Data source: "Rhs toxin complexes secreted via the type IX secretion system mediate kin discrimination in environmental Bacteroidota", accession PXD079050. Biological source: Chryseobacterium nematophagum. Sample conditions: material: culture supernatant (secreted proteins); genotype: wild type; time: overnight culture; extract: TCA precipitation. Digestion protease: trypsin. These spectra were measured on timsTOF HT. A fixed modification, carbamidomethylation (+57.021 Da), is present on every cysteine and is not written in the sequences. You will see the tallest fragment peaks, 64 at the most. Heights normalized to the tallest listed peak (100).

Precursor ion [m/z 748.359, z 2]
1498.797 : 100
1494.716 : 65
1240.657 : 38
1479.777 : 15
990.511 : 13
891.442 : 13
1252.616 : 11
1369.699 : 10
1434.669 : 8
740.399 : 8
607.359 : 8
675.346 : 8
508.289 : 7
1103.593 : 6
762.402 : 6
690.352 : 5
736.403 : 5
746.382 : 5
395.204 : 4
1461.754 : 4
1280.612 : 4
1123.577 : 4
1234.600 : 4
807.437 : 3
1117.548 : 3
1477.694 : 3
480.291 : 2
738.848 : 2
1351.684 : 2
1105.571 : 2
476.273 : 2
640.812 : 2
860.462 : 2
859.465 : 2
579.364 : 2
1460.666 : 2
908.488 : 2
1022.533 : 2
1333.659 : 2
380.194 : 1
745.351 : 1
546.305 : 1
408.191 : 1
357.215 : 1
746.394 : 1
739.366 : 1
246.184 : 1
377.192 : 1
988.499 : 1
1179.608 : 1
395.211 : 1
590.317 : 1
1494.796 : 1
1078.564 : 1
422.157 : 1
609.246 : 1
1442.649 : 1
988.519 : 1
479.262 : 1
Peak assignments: 546.305 y4 | 675.346 y5 | 746.382 y6 | 859.465 y7 | 988.499 y8 | 1117.548 y9 | 1280.612 y10 | 640.812 y10^2 | 860.462 y7+i
Proposed sequence: SQYEQ(deam)LAEQ(deam)NRK [uncertain]; or SQYEQ(deam)LAEQN(deam)RK [outside chance]
Too few site-determining ions to place the modification firmly.
From protein: Keratin, type I cytoskeletal 10 (KRT10, P13645)
Protein's organism: Homo sapiens
Neutral mass: 1494.703 Da